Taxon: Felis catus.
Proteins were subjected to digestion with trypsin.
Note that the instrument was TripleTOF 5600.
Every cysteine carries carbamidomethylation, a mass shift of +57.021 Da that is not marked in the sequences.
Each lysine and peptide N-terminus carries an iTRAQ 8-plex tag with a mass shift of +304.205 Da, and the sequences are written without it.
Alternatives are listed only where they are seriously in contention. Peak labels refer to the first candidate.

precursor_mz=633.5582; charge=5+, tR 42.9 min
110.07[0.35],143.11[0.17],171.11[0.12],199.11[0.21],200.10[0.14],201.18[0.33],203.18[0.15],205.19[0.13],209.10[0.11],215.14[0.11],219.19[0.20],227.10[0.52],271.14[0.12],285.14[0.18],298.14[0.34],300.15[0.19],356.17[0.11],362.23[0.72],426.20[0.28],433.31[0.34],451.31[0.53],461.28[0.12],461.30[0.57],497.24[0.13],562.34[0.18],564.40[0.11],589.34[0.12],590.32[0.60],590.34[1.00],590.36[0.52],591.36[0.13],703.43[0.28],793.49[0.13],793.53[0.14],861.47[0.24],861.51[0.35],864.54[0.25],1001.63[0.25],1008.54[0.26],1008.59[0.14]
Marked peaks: 451.31 y1+; 564.40 y2+; 864.54 y6+; 362.23 b1+; 461.30 b2+; 590.34 b3+; 703.43 b4+; 861.51 b6+; 433.31 a2+; 171.11 int(LG); 199.11 int(PE-CO); 200.10 int(AQ); 209.10 int(HA); 215.14 int(IT); 227.10 int(PE); 271.14 int(AQA); 300.15 int(GLE); 356.17 int(FHA); 426.20 int(PEAQ); 110.07 Imm-H
Candidates, best first:
1. GVEITGFPEAQALGLEVFHAGTALK: 90%
Mods: only the fixed ones
Species: Felis catus
Precursor neutral mass: 3162.755 Da